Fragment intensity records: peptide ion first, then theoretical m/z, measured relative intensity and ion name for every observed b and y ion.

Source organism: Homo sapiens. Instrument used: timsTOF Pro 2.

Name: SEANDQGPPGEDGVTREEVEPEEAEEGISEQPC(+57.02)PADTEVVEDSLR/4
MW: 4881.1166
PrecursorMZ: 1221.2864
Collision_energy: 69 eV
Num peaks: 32
217.082 100 b2
375.235 47 y3
490.262 11 y4
517.189 67 b5
619.305 60 y5
645.247 67 b6
665.828 41 y12 2+
702.269 55 b7
718.373 49 y6
745.843 86 y13 2+
794.370 55 y14 2+
805.856 57 b16 2+
817.441 66 y7
858.399 79 y15 2+
870.377 22 b17 2+
946.484 23 y8
966.436 83 y17 2+
984.432 75 b19 2+
1047.532 55 y9
1048.954 56 b20 2+
1162.001 56 b22 2+
1162.559 42 y10
1226.523 45 b23 2+
1233.596 20 y11
1330.649 42 y12
1391.084 78 b26 2+
1419.595 54 b27 2+
1476.137 64 b28 2+
1490.679 25 y13
1584.174 54 b30 2+
1587.732 71 y14
1648.203 93 b31 2+

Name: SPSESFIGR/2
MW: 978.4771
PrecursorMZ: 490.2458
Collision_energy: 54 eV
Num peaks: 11
175.119 100 y1
185.092 12 b2
232.140 41 y2
272.124 12 b3
345.224 30 y3
492.293 39 y4
579.325 54 y5
708.367 31 y6
795.400 69 y7
805.373 37 b8
892.452 32 y8

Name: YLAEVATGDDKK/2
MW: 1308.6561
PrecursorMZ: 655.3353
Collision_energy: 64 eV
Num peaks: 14
275.208 35 y2
277.155 100 b2
348.192 33 b3
390.235 15 y3
477.234 18 b4
505.262 21 y4
562.283 64 y5
576.303 38 b5
663.331 39 y6
734.368 39 y7
833.436 89 y8
962.479 24 y9
1033.516 60 y10
1146.600 31 y11

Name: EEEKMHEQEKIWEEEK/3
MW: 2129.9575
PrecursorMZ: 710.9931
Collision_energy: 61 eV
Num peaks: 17
259.092 58 b2
276.155 59 y2
388.135 52 b3
405.198 46 y3
417.206 29 y6 2+
457.190 31 b7 2+
481.253 56 y7 2+
516.230 100 b4
521.219 35 b8 2+
534.241 44 y4
784.329 45 b6
808.375 40 y12 2+
913.372 17 b7
961.499 29 y7
1001.465 19 y15 2+
1090.542 39 y8
1298.568 6 b10

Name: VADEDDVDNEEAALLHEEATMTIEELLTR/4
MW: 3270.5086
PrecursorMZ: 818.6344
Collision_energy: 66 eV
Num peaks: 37
276.167 18 y2
286.140 13 b3
389.251 29 y3
415.182 2 b4
502.335 21 y4
530.209 16 b5
631.377 29 y5
645.236 40 b6
744.305 17 b7
760.420 100 y6
859.332 18 b8
873.504 49 y7
893.456 14 y15 2+
933.405 10 b17 2+
973.375 3 b9
974.552 41 y8
985.517 9 y17 2+
997.927 12 b18 2+
1021.035 15 y18 2+
1033.445 14 b19 2+
1083.969 12 b20 2+
1085.557 14 y19 2+
1102.417 6 b10
1105.592 13 y9
1150.078 8 y20 2+
1206.640 5 y10
1264.613 8 y22 2+
1277.677 8 y11
1373.534 8 b13
1406.720 6 y12
1429.174 6 y25 2+
1486.618 4 b14
1535.762 4 y13
1672.821 5 y14
1736.761 3 b16
1785.905 6 y15
1898.989 4 y16

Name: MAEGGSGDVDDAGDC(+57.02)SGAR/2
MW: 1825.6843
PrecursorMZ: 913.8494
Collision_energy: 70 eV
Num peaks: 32
175.119 15 y1
203.085 25 b2
246.156 25 y2
303.178 35 y3
332.127 26 b3
389.149 21 b4
390.210 35 y4
446.170 37 b5
533.202 11 b6
550.240 52 y5
590.224 28 b7
665.267 25 y6
705.251 39 b8
722.289 66 y7
793.326 100 y8
804.319 23 b9
908.353 30 y9
919.346 35 b10
1023.380 53 y10
1034.373 21 b11
1105.410 8 b12
1122.448 33 y11
1237.475 11 y12
1277.459 24 b14
1294.496 33 y13
1381.528 21 y14
1437.489 12 b15
1438.550 21 y15
1495.571 24 y16
1624.614 15 y17
1652.580 12 b18
1695.651 3 y18

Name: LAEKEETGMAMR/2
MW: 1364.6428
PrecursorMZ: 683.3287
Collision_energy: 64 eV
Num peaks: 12
185.128 60 b2
314.171 46 b3
377.197 38 y3
565.258 55 y5
571.309 55 b5
666.306 57 y6
700.351 65 b6
795.349 52 y7
924.391 44 y8
1052.486 100 y9
1181.529 9 y10
1252.566 49 y11

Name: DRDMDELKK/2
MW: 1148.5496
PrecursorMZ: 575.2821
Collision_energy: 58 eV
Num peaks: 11
272.135 13 b2
275.208 5 y2
387.162 60 b3
388.292 12 y3
518.203 45 b4
633.230 100 b5
762.272 55 b6
763.402 2 y6
875.356 11 b7
878.429 7 y7
1003.451 13 b8